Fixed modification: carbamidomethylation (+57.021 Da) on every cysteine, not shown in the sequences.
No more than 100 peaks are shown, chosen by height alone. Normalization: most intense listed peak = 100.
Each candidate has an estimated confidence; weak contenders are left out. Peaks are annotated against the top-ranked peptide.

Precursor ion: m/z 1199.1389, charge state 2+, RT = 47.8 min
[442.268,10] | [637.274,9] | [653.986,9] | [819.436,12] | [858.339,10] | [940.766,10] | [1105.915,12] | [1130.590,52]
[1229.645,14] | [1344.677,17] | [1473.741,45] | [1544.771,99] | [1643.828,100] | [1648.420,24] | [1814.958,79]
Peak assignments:
m/z 819.436: y7+
m/z 1130.590: y10+
m/z 1229.645: y11+
m/z 1344.677: y12+
m/z 1473.741: y13+
m/z 1544.771: y14+
m/z 1643.828: y15+
Top hit: LLDELGIVAEDVPVDEFTPLGR
Certainty: 0.90
Competing matches: none in contention
Mods: none
Elemental formula: C108H173N25O36
Share of listed intensity explained: 68%
Cleavages seen: 7 of 21
Measured neutral mass: 2396.263 Da
Residues whose order the peaks leave open: L1-I7, P13-D15, E16-R22

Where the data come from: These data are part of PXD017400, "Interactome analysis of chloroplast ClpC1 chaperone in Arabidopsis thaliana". The specimen is from Arabidopsis thaliana. Sample conditions: material: rosette leaf, StrepTactin affinity eluate. The peptides result from digestion with trypsin. The data come from Q Exactive.